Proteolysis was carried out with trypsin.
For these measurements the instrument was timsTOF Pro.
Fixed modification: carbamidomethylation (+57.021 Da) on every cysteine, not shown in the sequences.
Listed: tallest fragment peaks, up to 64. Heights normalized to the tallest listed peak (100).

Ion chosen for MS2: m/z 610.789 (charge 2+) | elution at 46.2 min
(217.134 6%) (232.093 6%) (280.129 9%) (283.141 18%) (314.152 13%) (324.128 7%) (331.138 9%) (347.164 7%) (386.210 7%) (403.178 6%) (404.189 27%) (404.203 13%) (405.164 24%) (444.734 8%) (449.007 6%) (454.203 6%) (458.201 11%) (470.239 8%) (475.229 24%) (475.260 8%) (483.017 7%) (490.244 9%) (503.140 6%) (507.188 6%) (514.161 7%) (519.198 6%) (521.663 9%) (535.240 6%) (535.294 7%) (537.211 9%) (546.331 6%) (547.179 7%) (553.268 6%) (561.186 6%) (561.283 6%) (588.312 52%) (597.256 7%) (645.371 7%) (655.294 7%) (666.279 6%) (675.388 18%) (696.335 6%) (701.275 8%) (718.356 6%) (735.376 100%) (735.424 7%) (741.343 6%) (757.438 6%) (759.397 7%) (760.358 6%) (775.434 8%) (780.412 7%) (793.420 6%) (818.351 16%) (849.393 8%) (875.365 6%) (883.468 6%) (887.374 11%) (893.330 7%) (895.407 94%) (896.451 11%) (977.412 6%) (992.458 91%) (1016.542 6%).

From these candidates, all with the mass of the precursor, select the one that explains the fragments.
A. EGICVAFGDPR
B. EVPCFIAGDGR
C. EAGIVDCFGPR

B, that is, EVPCFIAGDGR.

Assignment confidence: 0.99
Peak annotations: 347.164 -> y3, 404.189 -> y4, 458.201 -> y5-NH3, 475.229 -> y5, 588.312 -> y6, 718.356 -> y7-NH3, 735.376 -> y7, 895.407 -> y8, 992.458 -> y9